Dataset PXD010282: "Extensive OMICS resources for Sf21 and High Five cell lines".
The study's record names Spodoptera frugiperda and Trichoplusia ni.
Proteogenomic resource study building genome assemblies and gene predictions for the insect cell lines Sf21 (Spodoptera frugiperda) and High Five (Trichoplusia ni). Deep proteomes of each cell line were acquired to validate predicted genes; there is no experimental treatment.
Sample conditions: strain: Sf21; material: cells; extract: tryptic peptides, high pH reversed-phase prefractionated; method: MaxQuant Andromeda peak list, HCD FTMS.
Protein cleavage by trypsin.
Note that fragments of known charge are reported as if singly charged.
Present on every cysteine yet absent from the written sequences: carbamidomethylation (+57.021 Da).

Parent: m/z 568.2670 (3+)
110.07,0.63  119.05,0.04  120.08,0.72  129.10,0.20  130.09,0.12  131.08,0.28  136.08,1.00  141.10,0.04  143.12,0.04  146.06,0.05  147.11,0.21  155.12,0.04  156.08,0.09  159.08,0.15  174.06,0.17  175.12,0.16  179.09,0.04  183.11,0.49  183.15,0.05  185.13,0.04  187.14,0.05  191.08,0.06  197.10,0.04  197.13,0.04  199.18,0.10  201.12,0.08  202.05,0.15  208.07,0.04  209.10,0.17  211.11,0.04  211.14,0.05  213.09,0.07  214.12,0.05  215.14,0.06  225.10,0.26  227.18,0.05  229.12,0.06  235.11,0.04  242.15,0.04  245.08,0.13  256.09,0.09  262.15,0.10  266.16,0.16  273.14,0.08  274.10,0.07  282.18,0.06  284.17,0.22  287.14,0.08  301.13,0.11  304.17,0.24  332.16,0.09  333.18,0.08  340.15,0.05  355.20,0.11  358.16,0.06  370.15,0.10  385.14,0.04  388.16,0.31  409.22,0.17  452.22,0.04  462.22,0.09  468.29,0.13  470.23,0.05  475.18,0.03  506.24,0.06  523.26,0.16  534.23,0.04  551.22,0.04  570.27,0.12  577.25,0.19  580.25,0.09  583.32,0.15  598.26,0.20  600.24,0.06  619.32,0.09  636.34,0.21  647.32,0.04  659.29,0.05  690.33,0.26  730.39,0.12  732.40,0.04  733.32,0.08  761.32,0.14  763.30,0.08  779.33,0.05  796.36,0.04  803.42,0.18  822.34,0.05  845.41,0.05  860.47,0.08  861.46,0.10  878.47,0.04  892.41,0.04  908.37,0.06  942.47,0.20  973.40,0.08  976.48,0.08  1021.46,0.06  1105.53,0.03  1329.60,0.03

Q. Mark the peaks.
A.
mz,ion
110.07,imm. H
120.08,imm. F
129.10,y1-18
130.09,y1-17
136.08,imm. Y
147.11,y1
183.11,a2
211.11,b2
266.16,y2-18
284.17,y2
370.15,int. YSH-18
388.16,int. YSH
468.29,y4
475.18,int. PDFD
551.22,int. YSHY
570.27,a5
580.25,b5-18
583.32,y5
598.26,b5
730.39,y6
761.32,b6
845.41,y7
942.47,y8
973.40,b8
1105.53,y9

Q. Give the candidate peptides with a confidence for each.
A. [Gln->pyro-Glu]-QVYSHYPDFDLAHK, 99%

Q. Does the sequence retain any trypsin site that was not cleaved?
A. The peptide contains none.

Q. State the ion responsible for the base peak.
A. The peak at m/z 136.08 is the ion imm. Y, which here means the immonium ion of tyrosine.

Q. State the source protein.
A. Protein DEK (LOC118277058, A0A9R0DFS1, Spodoptera frugiperda), residues 620 to 633 (other genes whose proteins hold it: 2).